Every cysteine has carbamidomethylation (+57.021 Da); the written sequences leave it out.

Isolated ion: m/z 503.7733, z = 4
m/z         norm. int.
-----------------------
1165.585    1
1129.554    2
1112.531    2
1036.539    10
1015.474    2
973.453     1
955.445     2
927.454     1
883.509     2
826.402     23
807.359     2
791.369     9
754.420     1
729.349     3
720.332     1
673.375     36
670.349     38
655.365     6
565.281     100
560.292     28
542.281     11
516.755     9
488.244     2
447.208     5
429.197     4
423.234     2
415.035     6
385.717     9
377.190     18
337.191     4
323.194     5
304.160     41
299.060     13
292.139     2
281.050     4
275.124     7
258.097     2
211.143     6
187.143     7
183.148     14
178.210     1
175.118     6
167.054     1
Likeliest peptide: HHATLIPLPGGTEIRDER 0.99
Modifications: none
Chemical formula: C87H142N28O27
Monoisotopic mass: 2011.0599 Da
Error: +2.1 ppm
Bonds covered: 10 of 17
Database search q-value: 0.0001
Neutral mass: 2011.064 Da
Order not shown by the fragments: A3-T4, G11-D16
Ion assignments: {"565.281": "y10²⁺", "304.160": "y2", "670.349": "y12²⁺", "673.375": "b6", "560.292": "b5", "377.190": "y10³⁺", "183.148": "internal IP-CO", "542.281": "b5-H2O", "516.755": "y9²⁺", "385.717": "b7²⁺", "275.124": "b2", "211.143": "internal IP", "655.365": "b6-H2O", "175.118": "y1", "447.208": "b4", "429.197": "b4-H2O", "337.191": "b6²⁺", "883.509": "b8", "488.244": "y8²⁺", "1015.474": "y9-NH3", "423.234": "internal HATL", "1112.531": "y10-NH3", "1129.554": "y10"}

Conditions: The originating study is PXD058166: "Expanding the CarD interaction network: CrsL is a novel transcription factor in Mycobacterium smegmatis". The sample is from Mycolicibacterium smegmatis. Recorded for this sample: material: cells; genotype: ApeB-FLAG; treatment: anhydrotetracycline induction; dose: 10 ng/mL anhydrotetracycline; time: stationary phase (24 h); medium: Middlebrook 7H9 with 0.2% glycerol and 0.05% Tween 80; extract: anti-FLAG immunoprecipitation eluate. Protease used: trypsin. The mass spectrometer used was Orbitrap Fusion Lumos, with HCD as the fragmentation method.